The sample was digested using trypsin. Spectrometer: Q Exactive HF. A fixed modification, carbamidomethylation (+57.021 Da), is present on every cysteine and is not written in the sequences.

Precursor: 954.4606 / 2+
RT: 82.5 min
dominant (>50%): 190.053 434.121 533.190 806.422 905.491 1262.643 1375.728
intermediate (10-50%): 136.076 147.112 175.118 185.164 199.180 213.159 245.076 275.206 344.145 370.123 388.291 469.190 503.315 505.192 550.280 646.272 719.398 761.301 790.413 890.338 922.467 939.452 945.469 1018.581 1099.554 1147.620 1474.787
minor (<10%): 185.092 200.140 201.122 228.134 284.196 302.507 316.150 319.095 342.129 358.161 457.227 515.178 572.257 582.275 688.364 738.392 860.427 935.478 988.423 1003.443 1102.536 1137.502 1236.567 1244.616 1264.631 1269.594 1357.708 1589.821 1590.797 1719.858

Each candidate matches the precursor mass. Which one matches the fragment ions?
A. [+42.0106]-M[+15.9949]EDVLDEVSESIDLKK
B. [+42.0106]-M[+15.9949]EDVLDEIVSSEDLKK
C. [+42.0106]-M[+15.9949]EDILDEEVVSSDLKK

B.

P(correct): 99%
Identified fragments:
ion	m/z
y1	147.112
VL-CO internal	185.164
b1	190.053
VL internal	213.159
ED internal	245.076
y2	275.206
b2	319.095
EDV internal	344.145
LDE internal	358.161
b3-CH4SO	370.123
y3	388.291
b3	434.121
EDVL internal	457.227
b4-CH4SO	469.190
y4	503.315
a4	505.192
b4-H2O	515.178
b4	533.190
b5-CH4SO	582.275
b5	646.272
y12 2+	688.364
y6	719.398
b6	761.301
y7	806.422
b7	890.338
y8	905.491
y9	1018.581
y10	1147.620
y11	1262.643
y12-H2O	1357.708
y12	1375.728
y13	1474.787
y14	1589.821